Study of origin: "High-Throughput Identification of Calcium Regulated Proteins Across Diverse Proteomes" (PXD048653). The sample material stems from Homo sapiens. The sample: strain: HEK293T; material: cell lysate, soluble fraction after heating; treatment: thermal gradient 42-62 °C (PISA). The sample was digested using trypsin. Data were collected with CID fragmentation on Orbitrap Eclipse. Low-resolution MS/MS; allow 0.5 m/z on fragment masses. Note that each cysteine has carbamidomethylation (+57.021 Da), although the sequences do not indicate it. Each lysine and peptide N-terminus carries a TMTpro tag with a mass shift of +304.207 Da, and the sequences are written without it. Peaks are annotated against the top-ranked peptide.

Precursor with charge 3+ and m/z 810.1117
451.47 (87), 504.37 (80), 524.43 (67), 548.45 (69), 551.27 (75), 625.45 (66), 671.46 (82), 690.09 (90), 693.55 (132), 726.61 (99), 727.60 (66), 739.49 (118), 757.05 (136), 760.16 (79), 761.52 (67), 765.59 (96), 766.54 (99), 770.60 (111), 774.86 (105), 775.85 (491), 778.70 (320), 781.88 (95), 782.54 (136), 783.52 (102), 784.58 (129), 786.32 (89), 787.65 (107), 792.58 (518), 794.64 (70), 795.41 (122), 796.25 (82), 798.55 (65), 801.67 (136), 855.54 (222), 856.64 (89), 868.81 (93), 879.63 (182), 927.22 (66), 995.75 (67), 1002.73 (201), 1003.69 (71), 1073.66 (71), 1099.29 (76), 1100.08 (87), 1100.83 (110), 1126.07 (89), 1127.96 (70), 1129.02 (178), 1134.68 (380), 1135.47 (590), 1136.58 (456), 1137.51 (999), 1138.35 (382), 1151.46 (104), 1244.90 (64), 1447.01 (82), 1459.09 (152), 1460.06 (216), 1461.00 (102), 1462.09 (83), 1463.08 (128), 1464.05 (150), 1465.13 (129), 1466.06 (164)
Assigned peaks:
y_1: 451.47
a_3: 548.45
b_9++: 625.45
b_10++: 690.09
y_3: 693.55
b_11++: 739.49
y_10-H2O++: 766.54
y_10++: 775.85
b_13++: 868.81
b_6: 879.63
y_13++: 927.22
Suggested sequence: TAVSSELRTEVEENQK (high, 90%)
Elemental formula: C90[13C]14H176N24[15N]4O37 | Theoretical neutral mass: 2427.3102 Da | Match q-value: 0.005 | Protein match: UDP-glucose:glycoprotein glucosyltransferase 1 (UGGT1, Q9NYU2) | Protein's organism: Homo sapiens | Precursor neutral mass: 2427.313 Da | Order not fixed by the main ion series: T1-V3, S4-E6, L7-T9, N14-Q15